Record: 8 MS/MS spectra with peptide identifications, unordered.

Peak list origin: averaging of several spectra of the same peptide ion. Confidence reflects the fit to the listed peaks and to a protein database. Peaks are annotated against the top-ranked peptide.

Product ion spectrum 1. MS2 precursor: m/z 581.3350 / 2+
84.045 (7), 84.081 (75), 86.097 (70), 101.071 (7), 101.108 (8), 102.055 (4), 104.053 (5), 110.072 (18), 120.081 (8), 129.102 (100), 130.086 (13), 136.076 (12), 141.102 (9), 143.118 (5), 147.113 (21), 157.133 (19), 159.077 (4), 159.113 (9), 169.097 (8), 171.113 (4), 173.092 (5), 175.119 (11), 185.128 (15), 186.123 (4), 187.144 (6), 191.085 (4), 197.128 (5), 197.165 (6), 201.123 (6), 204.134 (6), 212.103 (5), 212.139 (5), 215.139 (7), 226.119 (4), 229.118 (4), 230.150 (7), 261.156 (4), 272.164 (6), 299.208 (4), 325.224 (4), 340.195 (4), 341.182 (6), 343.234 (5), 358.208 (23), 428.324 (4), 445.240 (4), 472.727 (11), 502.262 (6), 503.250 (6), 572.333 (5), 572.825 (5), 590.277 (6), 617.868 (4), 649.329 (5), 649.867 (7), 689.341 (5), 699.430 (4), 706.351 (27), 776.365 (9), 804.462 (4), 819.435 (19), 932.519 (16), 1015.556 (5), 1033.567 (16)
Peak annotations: [(147.11, "y1 +K"), (261.16, "y2 +N"), (358.21, "y3 +P"), (445.24, "y4 +S"), (502.26, "y5 +G"), (649.33, "y6 +F"), (706.35, "y7 +G"), (819.44, "y8 +I"), (932.52, "y9 +I"), (1033.57, "y10 +T"), (230.15, "b2 +KT"), (343.23, "b3 +I"), (804.46, "b8"), (1015.56, "b10 +PN"), (129.10, "y1-H2O"), (130.09, "y1-NH3"), (340.20, "y3-H2O"), (341.18, "y3-NH3"), (212.14, "b2-H2O"), (325.22, "b3-H2O"), (101.11, "a1"), (572.33, "parent-H2O 2+"), (572.83, "parent-NH3 2+"), (143.12, "int. IG-CO"), (171.11, "int. IG"), (187.14, "int. TI-CO"), (197.13, "int. TI-H2O"), (212.10, "int. PN"), (215.14, "int. TI"), (84.08, "imm(K-NH3)"), (86.10, "imm(L/I)"), (120.08, "imm(F)")]
Suggested sequence: KTIIGFGSPNK
Reliability: very strong
Could also be: none found
Calculated monoisotopic mass: 1160.6554 Da
Matched intensity: 68%

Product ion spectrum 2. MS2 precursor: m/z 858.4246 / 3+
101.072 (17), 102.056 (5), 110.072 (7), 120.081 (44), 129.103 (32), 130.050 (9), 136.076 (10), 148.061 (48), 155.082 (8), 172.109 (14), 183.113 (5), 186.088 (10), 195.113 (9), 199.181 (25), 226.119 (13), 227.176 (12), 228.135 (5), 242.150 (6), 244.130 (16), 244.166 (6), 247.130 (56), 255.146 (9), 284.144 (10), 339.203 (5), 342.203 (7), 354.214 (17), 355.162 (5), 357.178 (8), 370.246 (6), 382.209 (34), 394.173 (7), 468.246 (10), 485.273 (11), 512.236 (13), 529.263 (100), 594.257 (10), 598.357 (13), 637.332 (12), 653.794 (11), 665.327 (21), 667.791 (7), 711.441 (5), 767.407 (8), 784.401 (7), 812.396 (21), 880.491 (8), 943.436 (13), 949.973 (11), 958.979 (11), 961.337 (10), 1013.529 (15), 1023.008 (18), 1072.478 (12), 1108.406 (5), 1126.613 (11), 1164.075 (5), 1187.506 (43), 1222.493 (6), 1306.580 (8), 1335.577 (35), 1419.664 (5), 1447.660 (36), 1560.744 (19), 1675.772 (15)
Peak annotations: [(148.06, "y1 +E"), (247.13, "y2 +V"), (529.26, "y5 +PGQ"), (1013.53, "y9"), (1126.61, "y10 +I"), (227.18, "b2 +LL"), (342.20, "b3 +D"), (665.33, "b6 +EGH"), (812.40, "b7 +F"), (943.44, "b8 +M"), (1072.48, "b9 +E"), (1187.51, "b10 +D"), (594.26, "b10 2+"), (667.79, "b11 2+ +F"), (1447.66, "b12 +L"), (1560.74, "b13 +I"), (1675.77, "b14 +D"), (958.98, "b16 2+ +KL"), (1023.01, "b17 2+ +Q"), (1164.08, "b20 2+ +PGQ"), (130.05, "y1-H2O"), (357.18, "y3-H2O"), (512.24, "y5-NH3"), (880.49, "y8-H2O"), (949.97, "b16-H2O 2+"), (199.18, "a2"), (637.33, "a6"), (784.40, "a7"), (1419.66, "a12"), (155.08, "int. PG"), (186.09, "int. GQ"), (226.12, "int. QP"), (228.14, "int. QV"), (242.15, "int. LQ"), (244.13, "int. DK"), (339.20, "int. LQP"), (370.25, "int. KLQ"), (382.21, "int. PGQV"), (485.27, "int. DKLQ"), (101.07, "imm(Q)"), (102.06, "imm(E)"), (110.07, "imm(H)"), (120.08, "imm(F)")]
Suggested sequence: LLDEGHFMEDFLIDKLQPGQVE
Reliability: very strong
Could also be: none found
Calculated monoisotopic mass: 2572.2519 Da
Matched intensity: 76%

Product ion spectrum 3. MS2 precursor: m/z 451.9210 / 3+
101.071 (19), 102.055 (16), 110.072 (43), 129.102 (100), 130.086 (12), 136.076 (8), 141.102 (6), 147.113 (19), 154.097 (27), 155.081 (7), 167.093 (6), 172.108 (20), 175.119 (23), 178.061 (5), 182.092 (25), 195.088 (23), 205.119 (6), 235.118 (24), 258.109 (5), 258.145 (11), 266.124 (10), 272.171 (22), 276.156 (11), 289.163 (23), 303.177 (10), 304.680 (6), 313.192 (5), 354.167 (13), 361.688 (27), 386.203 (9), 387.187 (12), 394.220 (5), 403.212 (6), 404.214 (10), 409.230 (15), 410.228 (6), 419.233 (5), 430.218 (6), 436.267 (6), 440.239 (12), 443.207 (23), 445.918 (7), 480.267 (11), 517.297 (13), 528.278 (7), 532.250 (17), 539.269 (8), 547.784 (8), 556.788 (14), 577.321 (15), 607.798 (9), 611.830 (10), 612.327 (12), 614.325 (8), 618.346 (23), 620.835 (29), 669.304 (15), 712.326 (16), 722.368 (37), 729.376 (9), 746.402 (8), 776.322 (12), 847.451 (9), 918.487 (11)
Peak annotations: [(147.11, "y1 +K"), (276.16, "y2 +E"), (404.21, "y3 +Q"), (517.30, "y4 +L"), (618.35, "y5 +T"), (746.40, "y6 +Q"), (847.45, "y7 +T"), (918.49, "y8 +A"), (528.28, "y9 2+ +H"), (556.79, "y10 2+ +G"), (620.84, "y11 2+ +K"), (436.27, "b4"), (304.68, "b6 2+ +AT"), (419.23, "b8 2+ +QT"), (129.10, "y1-H2O"), (130.09, "y1-NH3"), (258.15, "y2-H2O"), (386.20, "y3-H2O"), (387.19, "y3-NH3"), (729.38, "y6-NH3"), (547.78, "y10-H2O 2+"), (611.83, "y11-H2O 2+"), (612.33, "y11-NH3 2+"), (141.10, "b3-H2O 2+"), (410.23, "b8-H2O 2+"), (445.92, "parent-H2O 3+"), (266.12, "int. GHA"), (394.22, "int. KGHA"), (101.07, "imm(Q)"), (102.06, "imm(E)"), (110.07, "imm(H)")]
Suggested sequence: LKGHATQTLQEK
Reliability: very strong
Could also be: none found
Calculated monoisotopic mass: 1352.7412 Da
Matched intensity: 49%

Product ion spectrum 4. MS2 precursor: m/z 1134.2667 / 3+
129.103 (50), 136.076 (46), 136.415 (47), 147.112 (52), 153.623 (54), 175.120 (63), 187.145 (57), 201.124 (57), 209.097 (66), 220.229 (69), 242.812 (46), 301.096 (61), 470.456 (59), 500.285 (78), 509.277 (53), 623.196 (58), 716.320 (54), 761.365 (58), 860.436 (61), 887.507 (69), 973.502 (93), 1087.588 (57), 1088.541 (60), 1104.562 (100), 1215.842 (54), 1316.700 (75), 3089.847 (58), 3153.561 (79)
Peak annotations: [(147.11, "y1 +K"), (509.28, "y4 +SQF"), (761.37, "y6 +DH"), (860.44, "y7 +V"), (973.50, "y8 +L"), (1104.56, "y9 +M"), (1316.70, "y11 +LV"), (887.51, "b8"), (129.10, "y1-H2O")]
Suggested sequence: KLTGLC(cam)TLAQLDEALATADVLVMLVDHSQFK
Reliability: strong
Could also be: none found
Calculated monoisotopic mass: 3399.7782 Da
Matched intensity: 35%

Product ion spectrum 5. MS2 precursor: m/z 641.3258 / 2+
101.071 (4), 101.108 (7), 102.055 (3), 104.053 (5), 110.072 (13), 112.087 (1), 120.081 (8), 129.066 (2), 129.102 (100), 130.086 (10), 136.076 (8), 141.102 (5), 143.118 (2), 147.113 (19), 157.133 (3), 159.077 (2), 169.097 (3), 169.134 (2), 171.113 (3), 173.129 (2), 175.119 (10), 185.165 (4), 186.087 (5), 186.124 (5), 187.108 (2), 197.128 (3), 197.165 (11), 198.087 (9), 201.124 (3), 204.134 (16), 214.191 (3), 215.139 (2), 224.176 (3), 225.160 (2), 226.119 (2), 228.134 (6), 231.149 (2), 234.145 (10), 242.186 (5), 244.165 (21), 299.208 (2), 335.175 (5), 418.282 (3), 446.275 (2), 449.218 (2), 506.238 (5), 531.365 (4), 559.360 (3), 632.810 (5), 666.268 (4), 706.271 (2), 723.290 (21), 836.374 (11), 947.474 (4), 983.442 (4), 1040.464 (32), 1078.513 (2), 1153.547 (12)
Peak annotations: [(147.11, "y1 +K"), (204.13, "y2 +G"), (335.18, "y3 +M"), (449.22, "y4 +N"), (506.24, "y5 +G"), (666.27, "y6 +C(cam)"), (723.29, "y7 +G"), (836.37, "y8 +I"), (983.44, "y9 +F"), (1040.46, "y10 +G"), (1153.55, "y11 +I"), (242.19, "b2 +KI"), (299.21, "b3 +G"), (446.28, "b4 +F"), (559.36, "b5 +I"), (947.47, "b9"), (1078.51, "b10 +M"), (129.10, "y1-H2O"), (130.09, "y1-NH3"), (186.12, "y2-H2O"), (187.11, "y2-NH3"), (706.27, "y7-NH3"), (224.18, "b2-H2O"), (225.16, "b2-NH3"), (101.11, "a1"), (214.19, "a2"), (418.28, "a4"), (531.37, "a5"), (632.81, "parent-NH3 2+"), (143.12, "int. IG-CO"), (171.11, "int. IG"), (104.05, "imm(M)"), (120.08, "imm(F)")]
Suggested sequence: KIGFIGC(cam)GNMGK
Reliability: very strong
Could also be: none found
Calculated monoisotopic mass: 1280.6369 Da
Matched intensity: 70%

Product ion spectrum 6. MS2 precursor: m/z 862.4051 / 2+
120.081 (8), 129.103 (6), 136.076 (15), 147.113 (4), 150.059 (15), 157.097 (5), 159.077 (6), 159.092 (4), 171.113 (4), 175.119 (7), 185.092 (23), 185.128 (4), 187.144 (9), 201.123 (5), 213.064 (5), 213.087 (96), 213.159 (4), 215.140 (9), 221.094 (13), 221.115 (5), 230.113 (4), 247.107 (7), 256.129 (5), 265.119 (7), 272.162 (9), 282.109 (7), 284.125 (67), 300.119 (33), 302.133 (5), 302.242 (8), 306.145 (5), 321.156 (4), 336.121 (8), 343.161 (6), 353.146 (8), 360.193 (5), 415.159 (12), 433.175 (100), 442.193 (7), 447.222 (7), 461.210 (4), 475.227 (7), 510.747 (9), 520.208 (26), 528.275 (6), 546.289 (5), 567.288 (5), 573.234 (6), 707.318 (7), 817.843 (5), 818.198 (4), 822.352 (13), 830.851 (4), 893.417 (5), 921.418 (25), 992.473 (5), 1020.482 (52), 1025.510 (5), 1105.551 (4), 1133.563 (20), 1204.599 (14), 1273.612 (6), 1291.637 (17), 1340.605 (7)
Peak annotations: [(150.06, "y1 +M"), (221.09, "y2 +A"), (336.12, "y3 +D"), (433.18, "y4 +P"), (520.21, "y5 +S"), (707.32, "b6"), (822.35, "b7 +D"), (921.42, "b8 +V"), (461.21, "b8 2+"), (1020.48, "b9 +V"), (510.75, "b9 2+"), (1133.56, "b10 +I"), (567.29, "b10 2+"), (1204.60, "b11 +A"), (1291.64, "b12 +S"), (415.16, "y4-H2O"), (573.23, "y6-H2O"), (1273.61, "b12-H2O"), (893.42, "a8"), (157.10, "int. SP-CO"), (159.08, "int. AS"), (185.09, "int. SP"), (185.13, "int. IA"), (213.09, "int. PD"), (213.16, "int. VI"), (256.13, "int. ASP"), (272.16, "int. IAS"), (282.11, "int. SPD-H2O"), (284.13, "int. PDA"), (300.12, "int. SPD"), (120.08, "imm(F)")]
Suggested sequence: KGEMNFDVVIASPDAM
Reliability: very strong
Could also be: none found
Calculated monoisotopic mass: 1722.7957 Da
Matched intensity: 76%

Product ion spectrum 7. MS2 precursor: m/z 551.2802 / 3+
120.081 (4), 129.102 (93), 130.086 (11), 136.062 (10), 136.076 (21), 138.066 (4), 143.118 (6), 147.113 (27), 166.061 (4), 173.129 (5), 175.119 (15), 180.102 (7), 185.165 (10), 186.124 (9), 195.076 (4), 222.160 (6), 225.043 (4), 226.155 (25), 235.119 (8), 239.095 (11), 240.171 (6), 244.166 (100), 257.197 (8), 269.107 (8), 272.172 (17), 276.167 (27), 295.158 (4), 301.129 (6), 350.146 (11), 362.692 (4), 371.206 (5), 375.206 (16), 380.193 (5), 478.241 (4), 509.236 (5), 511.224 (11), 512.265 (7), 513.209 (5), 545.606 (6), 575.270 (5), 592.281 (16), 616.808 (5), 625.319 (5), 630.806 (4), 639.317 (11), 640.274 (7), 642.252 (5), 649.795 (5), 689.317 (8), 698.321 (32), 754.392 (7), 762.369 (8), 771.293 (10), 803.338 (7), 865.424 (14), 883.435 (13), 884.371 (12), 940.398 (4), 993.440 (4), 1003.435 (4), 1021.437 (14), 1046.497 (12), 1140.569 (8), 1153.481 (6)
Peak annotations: [(147.11, "y1 +K"), (244.17, "y2 +P"), (375.21, "y3 +M"), (512.27, "y4 +H"), (754.39, "y6 +EI"), (883.44, "y7 +E"), (1046.50, "y8 +Y"), (592.28, "y9 2+ +H"), (649.80, "y10 2+ +D"), (698.32, "y11 2+ +P"), (762.37, "y12 2+ +K"), (257.20, "b2 +KK"), (129.10, "b2 2+"), (1140.57, "b9"), (639.32, "b10 2+ +H"), (130.09, "y1-NH3"), (226.16, "y2-H2O"), (865.42, "y7-H2O"), (689.32, "y11-H2O 2+"), (240.17, "b2-NH3"), (295.16, "b5-NH3 2+"), (630.81, "b10-NH3 2+"), (545.61, "parent-NH3 3+"), (269.11, "int. HM"), (301.13, "int. HY"), (350.15, "int. PDH"), (380.19, "int. EIH"), (478.24, "int. KPDH"), (509.24, "int. EEIH"), (513.21, "int. PDHY"), (642.25, "int. PDHYE"), (771.29, "int. PDHYEE"), (136.08, "imm(Y)")]
Suggested sequence: KKPDHYEEIHMPK
Reliability: very strong
Could also be: none found
Calculated monoisotopic mass: 1650.8188 Da
Matched intensity: 68%

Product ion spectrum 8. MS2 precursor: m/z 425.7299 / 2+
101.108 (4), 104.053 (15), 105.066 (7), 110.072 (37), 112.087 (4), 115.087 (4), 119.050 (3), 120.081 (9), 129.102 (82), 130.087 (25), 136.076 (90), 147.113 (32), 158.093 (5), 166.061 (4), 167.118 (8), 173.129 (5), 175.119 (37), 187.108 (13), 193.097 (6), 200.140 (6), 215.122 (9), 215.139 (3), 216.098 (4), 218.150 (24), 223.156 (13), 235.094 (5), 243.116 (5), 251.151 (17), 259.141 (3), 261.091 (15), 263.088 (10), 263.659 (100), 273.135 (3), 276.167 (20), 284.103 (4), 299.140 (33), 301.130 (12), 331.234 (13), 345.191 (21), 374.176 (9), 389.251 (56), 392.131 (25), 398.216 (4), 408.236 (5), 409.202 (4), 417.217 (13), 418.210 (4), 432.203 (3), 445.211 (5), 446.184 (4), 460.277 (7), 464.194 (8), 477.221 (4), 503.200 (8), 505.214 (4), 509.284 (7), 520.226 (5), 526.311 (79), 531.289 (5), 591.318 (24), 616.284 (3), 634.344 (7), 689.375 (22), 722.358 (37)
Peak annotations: [(147.11, "y1 +K"), (218.15, "y2 +A"), (331.23, "y3 +I"), (460.28, "y4 +E"), (591.32, "y5 +M"), (722.36, "y6 +M"), (520.23, "b4"), (129.10, "y1-H2O"), (130.09, "y1-NH3"), (200.14, "y2-H2O"), (243.12, "b2-NH3"), (503.20, "b4-NH3"), (616.28, "b5-NH3"), (101.11, "a1"), (417.22, "parent-NH3 2+"), (374.18, "int. MEI"), (392.13, "int. MME"), (445.21, "int. MEIA"), (505.21, "int. MMEI"), (104.05, "imm(M)")]
Suggested sequence: KMMEIAK
Reliability: very strong
Could also be: none found
Calculated monoisotopic mass: 849.4452 Da
Matched intensity: 33%

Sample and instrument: The sample is from Escherichia coli. The experiment used HCD for fragmentation.